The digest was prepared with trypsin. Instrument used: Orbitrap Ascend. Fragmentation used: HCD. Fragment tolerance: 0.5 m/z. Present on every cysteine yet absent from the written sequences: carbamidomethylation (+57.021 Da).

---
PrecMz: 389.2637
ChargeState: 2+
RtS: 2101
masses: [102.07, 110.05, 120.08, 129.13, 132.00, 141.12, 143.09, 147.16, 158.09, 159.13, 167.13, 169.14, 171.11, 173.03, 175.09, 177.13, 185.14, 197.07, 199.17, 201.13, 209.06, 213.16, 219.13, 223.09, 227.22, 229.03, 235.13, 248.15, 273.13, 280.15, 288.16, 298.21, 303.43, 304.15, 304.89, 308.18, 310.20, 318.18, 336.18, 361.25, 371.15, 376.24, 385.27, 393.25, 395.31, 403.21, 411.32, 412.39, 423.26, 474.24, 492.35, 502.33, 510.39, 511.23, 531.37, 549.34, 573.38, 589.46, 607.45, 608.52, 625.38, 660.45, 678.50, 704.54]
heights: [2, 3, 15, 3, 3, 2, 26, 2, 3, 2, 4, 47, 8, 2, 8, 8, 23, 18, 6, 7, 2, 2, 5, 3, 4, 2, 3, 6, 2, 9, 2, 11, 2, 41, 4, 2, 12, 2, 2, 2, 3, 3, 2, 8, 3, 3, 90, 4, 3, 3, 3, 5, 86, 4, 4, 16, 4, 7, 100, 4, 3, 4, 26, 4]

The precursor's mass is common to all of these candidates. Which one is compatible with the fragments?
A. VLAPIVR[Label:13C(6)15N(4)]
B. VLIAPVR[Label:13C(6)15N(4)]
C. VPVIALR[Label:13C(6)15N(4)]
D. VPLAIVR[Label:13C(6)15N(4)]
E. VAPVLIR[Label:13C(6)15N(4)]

Chosen: E (VAPVLIR[Label:13C(6)15N(4)]). Matches among the b and y ions: 4 for A, 3 for B, 4 for C, 5 for D and 8 for E.

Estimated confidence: very high, 99%
Fragment annotation:
y1 185.14
y2 298.21
y3 411.32
y4 510.39
y5 607.45
y5++ 304.15
y6 678.50
b2 171.11
y1-H2O 167.13
y2-H2O 280.15
y3-H2O 393.25
a2 143.09
y3 iso1 412.39
y4 iso1 511.23
y5 iso1 608.52